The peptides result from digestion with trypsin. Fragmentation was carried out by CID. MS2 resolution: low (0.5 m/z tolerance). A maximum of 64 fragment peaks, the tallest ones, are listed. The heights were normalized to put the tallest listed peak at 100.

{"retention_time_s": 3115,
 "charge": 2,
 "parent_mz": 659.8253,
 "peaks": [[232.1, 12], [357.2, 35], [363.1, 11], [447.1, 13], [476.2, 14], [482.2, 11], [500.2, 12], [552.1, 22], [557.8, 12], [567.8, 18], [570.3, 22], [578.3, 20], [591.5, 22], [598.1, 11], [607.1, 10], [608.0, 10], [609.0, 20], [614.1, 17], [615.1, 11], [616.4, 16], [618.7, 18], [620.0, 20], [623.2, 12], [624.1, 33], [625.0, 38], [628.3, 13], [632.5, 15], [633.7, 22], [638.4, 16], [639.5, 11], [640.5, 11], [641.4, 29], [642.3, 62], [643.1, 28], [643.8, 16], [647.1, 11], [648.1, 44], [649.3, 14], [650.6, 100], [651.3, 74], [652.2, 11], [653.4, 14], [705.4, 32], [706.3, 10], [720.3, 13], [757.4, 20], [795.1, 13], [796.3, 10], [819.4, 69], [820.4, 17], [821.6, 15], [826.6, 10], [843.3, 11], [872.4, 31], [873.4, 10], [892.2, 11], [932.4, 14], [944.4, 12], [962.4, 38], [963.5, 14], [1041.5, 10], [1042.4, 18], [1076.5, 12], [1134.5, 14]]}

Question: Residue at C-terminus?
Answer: Arginine, R.

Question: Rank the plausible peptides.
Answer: ALDSLNGGDLMGR
Est. probability: 99%

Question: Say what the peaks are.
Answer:
y2+: 232.1
y3+: 363.1
y4+: 476.2
y5+: 591.5
y6+: 648.1
y7+: 705.4
y8+: 819.4
y9+: 932.4
y11+: 1134.5
y11++: 567.8
y12++: 624.1
b5+: 500.2
b6+: 614.1
b9+: 843.3
b5-H2O+: 482.2
precursor-H2O++: 650.6
y7+ isotope: 706.3
y8+ isotope: 820.4

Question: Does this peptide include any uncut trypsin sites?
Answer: Missed sites: 0.

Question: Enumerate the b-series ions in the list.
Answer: b5, b6 and b9.

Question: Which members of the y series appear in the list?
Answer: y2, y3, y4, y5, y6, y7, y8, y9, y11 and y12.

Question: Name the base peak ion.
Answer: The peak at m/z 650.6 is the ion precursor-H2O++, which here means the whole peptide after loss of water.